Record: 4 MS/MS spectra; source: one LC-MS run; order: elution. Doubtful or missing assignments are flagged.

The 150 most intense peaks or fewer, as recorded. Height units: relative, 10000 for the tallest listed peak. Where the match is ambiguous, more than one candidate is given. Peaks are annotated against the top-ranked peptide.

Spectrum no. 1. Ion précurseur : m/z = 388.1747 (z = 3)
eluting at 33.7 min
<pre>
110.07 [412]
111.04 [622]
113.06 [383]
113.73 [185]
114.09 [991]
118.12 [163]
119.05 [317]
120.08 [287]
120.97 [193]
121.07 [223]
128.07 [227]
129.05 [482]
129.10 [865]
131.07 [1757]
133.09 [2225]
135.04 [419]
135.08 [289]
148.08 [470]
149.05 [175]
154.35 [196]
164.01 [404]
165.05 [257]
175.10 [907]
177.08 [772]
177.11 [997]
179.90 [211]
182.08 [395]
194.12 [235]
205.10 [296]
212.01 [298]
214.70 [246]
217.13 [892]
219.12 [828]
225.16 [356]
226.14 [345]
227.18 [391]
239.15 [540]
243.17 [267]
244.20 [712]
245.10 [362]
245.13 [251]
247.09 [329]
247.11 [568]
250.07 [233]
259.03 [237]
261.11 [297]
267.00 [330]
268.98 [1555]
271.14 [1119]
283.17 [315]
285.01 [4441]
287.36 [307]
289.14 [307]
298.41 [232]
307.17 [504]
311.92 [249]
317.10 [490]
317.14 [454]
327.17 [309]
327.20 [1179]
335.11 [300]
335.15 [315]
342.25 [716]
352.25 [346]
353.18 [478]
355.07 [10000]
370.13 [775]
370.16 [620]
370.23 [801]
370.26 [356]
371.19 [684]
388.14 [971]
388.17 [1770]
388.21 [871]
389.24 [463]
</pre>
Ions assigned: none made
ID: none found

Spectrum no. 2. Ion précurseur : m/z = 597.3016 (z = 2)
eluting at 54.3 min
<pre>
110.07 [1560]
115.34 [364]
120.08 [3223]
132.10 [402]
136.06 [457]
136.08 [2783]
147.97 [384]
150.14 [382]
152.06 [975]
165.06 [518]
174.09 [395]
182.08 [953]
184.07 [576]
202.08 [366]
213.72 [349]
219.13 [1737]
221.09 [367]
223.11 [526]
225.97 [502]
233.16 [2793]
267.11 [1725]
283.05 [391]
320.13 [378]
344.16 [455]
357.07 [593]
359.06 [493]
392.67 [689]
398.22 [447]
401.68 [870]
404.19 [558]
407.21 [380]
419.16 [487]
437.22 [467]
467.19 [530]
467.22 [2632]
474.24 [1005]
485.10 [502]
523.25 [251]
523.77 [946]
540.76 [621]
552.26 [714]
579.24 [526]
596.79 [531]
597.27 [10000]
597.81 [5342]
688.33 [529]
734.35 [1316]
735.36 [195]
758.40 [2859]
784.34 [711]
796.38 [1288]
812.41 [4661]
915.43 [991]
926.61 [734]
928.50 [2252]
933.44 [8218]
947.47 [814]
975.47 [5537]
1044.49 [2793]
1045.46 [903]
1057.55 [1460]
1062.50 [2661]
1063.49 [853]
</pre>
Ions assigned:
y7 933.44
b7 975.47
b6 812.41
immonium F 120.08
a2 233.16
b8-H2O 1044.49
immonium Y 136.08
b8 1062.50
y7++ 467.22
y2 219.13
immonium H 110.07
y6 796.38
y7-H2O 915.43
y8++ 523.77
a7 947.47
int(HREE) 552.26
b3 398.22
y1 132.10
ID: FIHREEYSL
ID confidence: 95%
Could also be: none found
Theoretical neutral mass: 1192.5877 Da | Explained intensity: 49% | Protein's organism: Homo sapiens

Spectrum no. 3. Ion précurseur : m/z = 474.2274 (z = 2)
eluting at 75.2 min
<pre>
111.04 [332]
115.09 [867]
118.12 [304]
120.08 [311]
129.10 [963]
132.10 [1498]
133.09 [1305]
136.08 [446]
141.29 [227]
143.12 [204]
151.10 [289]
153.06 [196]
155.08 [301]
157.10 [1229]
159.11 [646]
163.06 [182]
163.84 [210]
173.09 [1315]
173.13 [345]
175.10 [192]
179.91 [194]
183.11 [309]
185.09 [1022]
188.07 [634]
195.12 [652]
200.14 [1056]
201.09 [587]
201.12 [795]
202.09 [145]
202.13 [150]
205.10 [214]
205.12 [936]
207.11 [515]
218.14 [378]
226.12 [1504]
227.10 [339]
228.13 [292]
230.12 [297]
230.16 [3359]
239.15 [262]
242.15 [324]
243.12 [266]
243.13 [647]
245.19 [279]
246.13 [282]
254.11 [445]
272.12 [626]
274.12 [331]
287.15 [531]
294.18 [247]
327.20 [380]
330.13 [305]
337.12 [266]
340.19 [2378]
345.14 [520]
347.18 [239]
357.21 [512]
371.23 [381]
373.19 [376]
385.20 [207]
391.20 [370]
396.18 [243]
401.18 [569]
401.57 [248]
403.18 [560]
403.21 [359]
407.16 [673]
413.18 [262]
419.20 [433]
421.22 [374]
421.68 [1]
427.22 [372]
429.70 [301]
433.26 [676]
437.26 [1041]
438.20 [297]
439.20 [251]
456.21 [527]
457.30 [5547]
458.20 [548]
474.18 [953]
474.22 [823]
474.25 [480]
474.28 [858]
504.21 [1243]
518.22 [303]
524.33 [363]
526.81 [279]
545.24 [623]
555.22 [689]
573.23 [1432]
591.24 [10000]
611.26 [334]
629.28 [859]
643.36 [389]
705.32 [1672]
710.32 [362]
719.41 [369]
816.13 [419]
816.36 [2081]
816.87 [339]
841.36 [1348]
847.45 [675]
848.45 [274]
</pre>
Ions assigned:
b6 591.24
y3-NH3 340.19
b8 816.36
y1 132.10
b6-H2O 573.23
int(PSFGD) 504.21
a2 157.10
b2 185.09
int(SFGD) 407.16
y2-NH3 243.13
b3 272.12
b4-H2O 401.18
b5-H2O 458.20
y3 357.21
b3-H2O 254.11
b4 419.20
a4 391.20
y2-H2O 242.15
immonium F 120.08
ID: SPSFGDPQL
ID confidence: 80%
Could also be: anything else 20%

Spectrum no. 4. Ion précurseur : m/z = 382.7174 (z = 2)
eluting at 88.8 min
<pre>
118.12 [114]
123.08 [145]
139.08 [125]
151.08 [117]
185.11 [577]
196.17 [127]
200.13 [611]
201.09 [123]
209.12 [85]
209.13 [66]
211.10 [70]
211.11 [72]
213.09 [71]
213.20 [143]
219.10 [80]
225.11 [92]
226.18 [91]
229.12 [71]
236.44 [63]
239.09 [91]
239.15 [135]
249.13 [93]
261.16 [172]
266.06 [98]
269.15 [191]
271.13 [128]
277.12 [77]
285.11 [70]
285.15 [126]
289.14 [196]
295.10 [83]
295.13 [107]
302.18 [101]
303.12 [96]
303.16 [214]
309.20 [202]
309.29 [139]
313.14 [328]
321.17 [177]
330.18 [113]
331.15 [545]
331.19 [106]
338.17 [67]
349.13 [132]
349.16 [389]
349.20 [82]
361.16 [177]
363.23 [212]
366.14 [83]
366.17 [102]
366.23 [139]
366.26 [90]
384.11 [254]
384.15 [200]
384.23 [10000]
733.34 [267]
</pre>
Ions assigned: none made
ID: no reliable match

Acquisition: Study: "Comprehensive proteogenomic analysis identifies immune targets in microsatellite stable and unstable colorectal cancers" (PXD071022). The origin of the sample is Homo sapiens. Sample details: material: primary tumor tissue (rectum); clinical group: rectum adenocarcinoma; extract: HLA class I peptides (W6/32 immunoprecipitation). Protease: none. Measurements were performed with Orbitrap Ascend as the instrument.